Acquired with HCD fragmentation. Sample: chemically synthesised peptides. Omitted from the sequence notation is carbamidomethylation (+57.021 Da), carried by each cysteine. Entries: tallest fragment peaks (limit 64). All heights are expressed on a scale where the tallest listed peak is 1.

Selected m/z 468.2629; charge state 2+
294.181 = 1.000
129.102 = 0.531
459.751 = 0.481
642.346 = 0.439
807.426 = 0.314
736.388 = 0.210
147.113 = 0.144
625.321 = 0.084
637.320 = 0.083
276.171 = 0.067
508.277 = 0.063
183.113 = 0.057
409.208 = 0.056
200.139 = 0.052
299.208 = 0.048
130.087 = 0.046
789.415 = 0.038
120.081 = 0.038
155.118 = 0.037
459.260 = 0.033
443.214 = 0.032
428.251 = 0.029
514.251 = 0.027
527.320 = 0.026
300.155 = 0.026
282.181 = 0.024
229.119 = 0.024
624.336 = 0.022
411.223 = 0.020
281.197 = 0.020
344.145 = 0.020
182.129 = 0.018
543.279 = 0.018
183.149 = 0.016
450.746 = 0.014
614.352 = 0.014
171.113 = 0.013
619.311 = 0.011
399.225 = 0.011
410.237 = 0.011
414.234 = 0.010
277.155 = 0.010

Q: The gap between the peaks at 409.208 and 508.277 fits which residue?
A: With a residue mass of 99.068, valine (V) matches the gap of 99.069.

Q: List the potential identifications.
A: KAVEVDFK
Confidence in the match: very high, 99%

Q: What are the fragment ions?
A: y(1) = 147.113 | y(2) = 294.181 | y(3) = 409.208 | y(4) = 508.277 | y(5) = 637.320 | y(6) = 736.388 | y(7) = 807.426 | b(2) = 200.139 | b(3) = 299.208 | b(4) = 428.251 | b(5) = 527.320 | b(6) = 642.346 | b(7) = 789.415 | y(1)-H2O = 129.102 | y(1)-NH3 = 130.087 | y(2)-H2O = 276.171 | y(2)-NH3 = 277.155 | y(5)-H2O = 619.311 | b(2)-H2O = 182.129 | b(2)-NH3 = 183.113 | b(3)-H2O = 281.197 | b(3)-NH3 = 282.181 | b(4)-H2O = 410.237 | b(4)-NH3 = 411.223 | b(6)-H2O = 624.336 | b(6)-NH3 = 625.321 | a(6) = 614.352 | precursor-H2O(2+) = 459.260 | precursor-NH3(2+) = 459.751 | int(AV) = 171.113 | int(VE) = 229.119 | int(AVE) = 300.155 | int(EVD) = 344.145 | int(AVEV) = 399.225 | int(VEVD) = 443.214 | F immonium = 120.081

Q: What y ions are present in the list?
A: y1, y2, y3, y4, y5, y6 and y7.

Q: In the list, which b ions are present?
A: b2, b3, b4, b5, b6 and b7.